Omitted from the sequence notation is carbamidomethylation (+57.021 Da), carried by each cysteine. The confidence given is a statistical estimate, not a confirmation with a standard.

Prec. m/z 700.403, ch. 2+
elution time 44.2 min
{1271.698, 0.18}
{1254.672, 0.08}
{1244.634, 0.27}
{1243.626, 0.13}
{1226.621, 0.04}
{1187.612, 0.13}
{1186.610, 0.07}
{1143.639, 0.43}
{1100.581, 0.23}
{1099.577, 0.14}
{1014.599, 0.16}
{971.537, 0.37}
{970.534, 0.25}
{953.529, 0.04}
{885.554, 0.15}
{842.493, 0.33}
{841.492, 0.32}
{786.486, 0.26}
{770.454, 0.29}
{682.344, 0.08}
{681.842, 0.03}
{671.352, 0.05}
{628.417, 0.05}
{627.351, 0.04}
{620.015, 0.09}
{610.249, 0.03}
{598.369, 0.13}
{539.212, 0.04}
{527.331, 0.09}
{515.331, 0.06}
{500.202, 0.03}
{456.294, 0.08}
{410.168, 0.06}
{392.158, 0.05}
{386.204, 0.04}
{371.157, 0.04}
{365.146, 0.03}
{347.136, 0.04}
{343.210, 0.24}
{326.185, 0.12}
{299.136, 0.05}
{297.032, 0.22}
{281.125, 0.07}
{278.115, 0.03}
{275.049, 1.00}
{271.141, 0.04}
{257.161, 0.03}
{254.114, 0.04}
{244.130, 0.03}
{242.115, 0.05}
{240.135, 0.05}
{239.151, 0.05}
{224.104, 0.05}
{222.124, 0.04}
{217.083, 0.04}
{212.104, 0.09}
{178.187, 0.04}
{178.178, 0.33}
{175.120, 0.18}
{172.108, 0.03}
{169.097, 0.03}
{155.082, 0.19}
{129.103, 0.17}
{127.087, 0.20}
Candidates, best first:
  KQEEVSAIVIQR [strong, 95%]
Modified residues: none; Molecular formula: C60H106N18O20; Explained intensity: 21%; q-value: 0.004; Observed mass: 1398.791 Da; Order not shown by the fragments: S6-A7, V9-Q11
Matched peaks:
175.120 → y1
239.151 → b2-H2O
240.135 → b2-NH3
257.161 → b2
386.204 → b3
515.331 → y4
627.351 → y11-H2O^2+
628.417 → y5
786.486 → y7
885.554 → y8
1014.599 → y9
1143.639 → y10
1254.672 → y11-NH3
1271.698 → y11

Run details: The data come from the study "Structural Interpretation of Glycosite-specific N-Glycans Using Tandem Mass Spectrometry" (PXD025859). Sample details: organism: Mus musculus; material: brain; treatment: fucosidase. Enzymatic digestion was performed using trypsin. Instrument: Orbitrap Fusion Lumos (fragmentation by HCD).